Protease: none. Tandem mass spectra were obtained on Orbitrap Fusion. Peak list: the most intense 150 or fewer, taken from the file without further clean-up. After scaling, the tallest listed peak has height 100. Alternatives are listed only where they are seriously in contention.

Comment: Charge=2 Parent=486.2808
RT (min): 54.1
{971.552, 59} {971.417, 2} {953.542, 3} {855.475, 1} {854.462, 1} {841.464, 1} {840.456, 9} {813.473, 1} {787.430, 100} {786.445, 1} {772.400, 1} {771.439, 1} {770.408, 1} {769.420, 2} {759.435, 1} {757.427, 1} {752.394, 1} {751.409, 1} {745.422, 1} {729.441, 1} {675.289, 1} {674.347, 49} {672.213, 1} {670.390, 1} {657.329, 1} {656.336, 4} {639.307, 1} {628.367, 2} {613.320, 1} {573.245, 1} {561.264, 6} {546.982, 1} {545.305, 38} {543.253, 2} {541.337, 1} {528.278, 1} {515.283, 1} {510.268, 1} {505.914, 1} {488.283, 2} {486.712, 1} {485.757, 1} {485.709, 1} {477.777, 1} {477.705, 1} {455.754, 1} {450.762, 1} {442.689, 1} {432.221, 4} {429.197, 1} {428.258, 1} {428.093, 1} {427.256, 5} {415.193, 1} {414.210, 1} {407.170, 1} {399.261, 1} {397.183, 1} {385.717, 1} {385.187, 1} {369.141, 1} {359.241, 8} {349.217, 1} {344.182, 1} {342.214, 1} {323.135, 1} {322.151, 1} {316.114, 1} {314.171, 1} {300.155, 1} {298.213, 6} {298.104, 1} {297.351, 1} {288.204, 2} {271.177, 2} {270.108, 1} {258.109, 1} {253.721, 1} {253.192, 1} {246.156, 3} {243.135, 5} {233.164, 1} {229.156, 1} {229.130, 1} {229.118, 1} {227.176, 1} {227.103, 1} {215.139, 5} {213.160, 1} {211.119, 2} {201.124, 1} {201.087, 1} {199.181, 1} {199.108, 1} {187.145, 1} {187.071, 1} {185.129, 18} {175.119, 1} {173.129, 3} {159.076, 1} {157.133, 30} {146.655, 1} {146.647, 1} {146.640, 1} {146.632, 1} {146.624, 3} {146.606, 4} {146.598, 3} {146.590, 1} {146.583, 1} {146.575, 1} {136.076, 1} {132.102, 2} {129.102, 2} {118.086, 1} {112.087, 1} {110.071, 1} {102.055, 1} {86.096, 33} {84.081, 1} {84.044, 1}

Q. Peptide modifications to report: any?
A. No.

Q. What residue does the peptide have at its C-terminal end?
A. That is leucine or isoleucine (L/I).

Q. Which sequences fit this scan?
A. AILEGEARL
Confidence: almost certain

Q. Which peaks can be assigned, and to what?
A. 132.102 [y1+], 288.204 [y2+], 359.241 [y3+], 488.283 [y4+], 545.305 [y5+], 674.347 [y6+], 787.430 [y7+], 450.762 [y8++], 185.129 [b2+], 298.213 [b3+], 427.256 [b4+], 613.320 [b6+], 840.456 [b8+], 271.177 [y2-NH3+], 342.214 [y3-NH3+], 528.278 [y5-NH3+], 656.336 [y6-H2O+], 769.420 [y7-H2O+], 770.408 [y7-NH3+], 157.133 [a2+], 399.261 [a4+], 971.552 [parent+], 159.076 [int EG-CO], 187.071 [int EG], 199.181 [int IL-CO], 201.087 [int EA], 215.139 [int LE-CO], 227.176 [int IL], 243.135 [int LE], 258.109 [int GEA], 298.104 [int EGE-H2O], 300.155 [int LEG], 316.114 [int EGE], 414.210 [int GEAR], 429.197 [int LEGE], 84.044 [E-H2O immonium], 86.096 [L/I immonium], 102.055 [E immonium], 112.087 [R-NH3 immonium], 428.258 [b4+ M+1], 841.464 [b8+ M+1]

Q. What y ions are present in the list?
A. y1, y2, y3, y4, y5, y6, y7 and y8.

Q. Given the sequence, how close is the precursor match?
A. Calculated m/z: 486.2796; error: +2.4 ppm.

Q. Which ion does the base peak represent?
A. The ion y7+ gives the peak at m/z 787.430; it corresponds to the last 7 residues (LEGEARL), charge 1+.